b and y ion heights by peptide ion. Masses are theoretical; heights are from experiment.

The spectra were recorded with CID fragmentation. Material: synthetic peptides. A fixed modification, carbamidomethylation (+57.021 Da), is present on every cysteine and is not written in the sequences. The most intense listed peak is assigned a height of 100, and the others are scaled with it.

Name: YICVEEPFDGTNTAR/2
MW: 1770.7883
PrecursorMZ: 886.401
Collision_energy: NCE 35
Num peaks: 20
277.155 1 b(2)
347.204 2 y(3)
437.185 11 b(3)
461.247 4 y(4)
536.254 6 b(4)
562.294 1 y(5)
619.316 16 y(6)
665.296 10 b(5)
734.343 7 y(7)
748.328 29 y(13)^2+
794.339 26 b(6)
978.464 100 y(9)
1038.460 4 b(8)
1107.506 35 y(10)
1153.487 5 b(9)
1236.549 32 y(11)
1311.556 2 b(11)
1335.618 12 y(12)
1495.648 5 y(13)
1597.684 1 b(14)

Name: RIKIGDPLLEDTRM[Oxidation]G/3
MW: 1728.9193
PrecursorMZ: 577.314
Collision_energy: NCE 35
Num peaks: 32
223.075 3 y(2)
256.189 1 b(4)^2+
270.192 7 b(2)
284.700 2 b(5)^2+
342.214 64 b(6)^2+
362.650 3 y(6)^2+
379.176 6 y(3)
390.740 8 b(7)^2+
398.287 12 b(3)
419.192 7 y(7)^2+
447.282 69 b(8)^2+
475.734 6 y(8)^2+
480.223 56 y(4)
503.824 72 b(9)^2+
511.371 27 b(4)
524.261 94 y(9)^2+
568.393 52 b(5)
595.250 28 y(5)
610.285 5 y(11)^2+
625.859 100 b(11)^2+
666.827 9 y(12)^2+
676.383 5 b(12)^2+
683.420 90 b(6)
724.293 91 y(6)
754.433 15 b(13)^2+
780.473 12 b(7)
787.416 2 y(14)^2+
837.377 76 y(7)
893.557 15 b(8)
950.461 8 y(8)
1006.641 2 b(9)
1047.514 24 y(9)

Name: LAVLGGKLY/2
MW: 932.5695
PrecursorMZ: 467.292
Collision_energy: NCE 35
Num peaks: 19
182.081 10 y(1)
185.128 26 b(2)
240.644 1 y(4)^2+
284.197 37 b(3)
295.165 5 y(2)
375.231 24 y(7)^2+
376.755 2 b(8)^2+
397.281 39 b(4)
410.750 4 y(8)^2+
423.260 2 y(3)
454.302 11 b(5)
480.282 16 y(4)
511.324 2 b(6)
537.303 100 y(5)
639.419 7 b(7)
650.387 48 y(6)
749.456 31 y(7)
752.503 22 b(8)
820.493 2 y(8)